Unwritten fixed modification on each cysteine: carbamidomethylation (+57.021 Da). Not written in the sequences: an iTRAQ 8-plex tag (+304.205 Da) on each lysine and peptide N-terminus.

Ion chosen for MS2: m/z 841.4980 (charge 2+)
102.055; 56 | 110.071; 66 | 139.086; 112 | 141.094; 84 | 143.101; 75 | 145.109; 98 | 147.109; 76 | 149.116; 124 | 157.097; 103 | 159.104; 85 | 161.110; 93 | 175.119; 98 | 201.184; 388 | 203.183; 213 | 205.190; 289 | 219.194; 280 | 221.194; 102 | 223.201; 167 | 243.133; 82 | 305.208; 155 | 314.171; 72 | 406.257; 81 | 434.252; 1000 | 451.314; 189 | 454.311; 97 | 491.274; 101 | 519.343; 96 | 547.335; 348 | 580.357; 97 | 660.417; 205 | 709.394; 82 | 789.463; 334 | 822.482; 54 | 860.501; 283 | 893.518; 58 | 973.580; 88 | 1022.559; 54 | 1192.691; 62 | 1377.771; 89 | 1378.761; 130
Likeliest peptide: EILEAIEEK, probability 0.99
Theoretical neutral mass: 1680.9759 Da
Mass error: +3.3 ppm
Species: Phaeodactylum tricornutum
Neutral mass: 1680.981 Da
Peak assignments:
451.314 → y1
580.357 → y2
709.394 → y3
822.482 → y4
893.518 → y5
1022.559 → y6
434.252 → b1
547.335 → b2
660.417 → b3
789.463 → b4
860.501 → b5
973.580 → b6
406.257 → a1
519.343 → a2
243.133 → internal-LE
314.171 → internal-LEA
102.055 → Imm-E
305.208 → tag ion

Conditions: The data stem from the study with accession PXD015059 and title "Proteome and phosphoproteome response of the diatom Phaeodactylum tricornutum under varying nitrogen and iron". Sample: Phaeodactylum tricornutum. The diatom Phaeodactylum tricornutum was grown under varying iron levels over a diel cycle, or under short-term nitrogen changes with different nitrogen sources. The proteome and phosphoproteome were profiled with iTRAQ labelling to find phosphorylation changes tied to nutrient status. The sample: material: cells. Digestion: trypsin. The peptides were measured on LTQ Orbitrap Velos.